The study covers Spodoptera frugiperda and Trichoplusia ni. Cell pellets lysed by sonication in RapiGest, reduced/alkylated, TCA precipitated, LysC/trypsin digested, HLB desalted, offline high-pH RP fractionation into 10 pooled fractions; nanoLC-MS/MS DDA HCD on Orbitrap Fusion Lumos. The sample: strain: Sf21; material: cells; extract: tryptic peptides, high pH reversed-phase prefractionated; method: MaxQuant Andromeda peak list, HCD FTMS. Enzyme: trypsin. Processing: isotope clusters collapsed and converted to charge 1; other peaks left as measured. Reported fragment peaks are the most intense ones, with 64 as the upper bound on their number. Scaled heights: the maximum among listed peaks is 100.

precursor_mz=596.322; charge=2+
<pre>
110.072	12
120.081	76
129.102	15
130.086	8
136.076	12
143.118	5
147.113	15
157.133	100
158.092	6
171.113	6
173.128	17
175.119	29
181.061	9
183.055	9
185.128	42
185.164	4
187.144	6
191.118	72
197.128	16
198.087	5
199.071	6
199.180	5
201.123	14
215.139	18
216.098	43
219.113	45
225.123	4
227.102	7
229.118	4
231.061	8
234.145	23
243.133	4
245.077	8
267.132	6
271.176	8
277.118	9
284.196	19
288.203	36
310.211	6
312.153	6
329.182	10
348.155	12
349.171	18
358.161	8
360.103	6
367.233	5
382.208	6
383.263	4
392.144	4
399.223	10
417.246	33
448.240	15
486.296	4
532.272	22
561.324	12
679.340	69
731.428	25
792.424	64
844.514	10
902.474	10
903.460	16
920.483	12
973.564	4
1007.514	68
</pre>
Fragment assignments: {"175.119": "y1+", "288.203": "y2+", "417.246": "y3+", "532.272": "y4+", "679.340": "y5+", "792.424": "y6+", "920.483": "y7+", "1007.514": "y8+", "185.128": "b2+", "158.092": "y1-NH3+", "271.176": "y2-NH3+", "902.474": "y7-H2O+", "903.460": "y7-NH3+", "382.208": "b4-H2O+", "157.133": "a2+", "173.128": "int. LS-CO", "198.087": "int. SQ-H2O", "201.123": "int. LS", "215.139": "int. EL-CO", "216.098": "int. SQ", "225.123": "int. EL-H2O", "243.133": "int. EL", "245.077": "int. DE", "329.182": "int. LSQ", "358.161": "int. DEL", "392.144": "int. FDE", "120.081": "imm. F"}
Top candidate: ALSQLFDELR
Confidence: near certain, 99%
Other contenders: nothing close
Chemical formula: C53H86N14O17 | Theoretical neutral mass: 1190.6295 Da | Matched intensity: 61% | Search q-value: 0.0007 | Precursor neutral mass: 1190.629 Da | Order taken from the database: A1-L2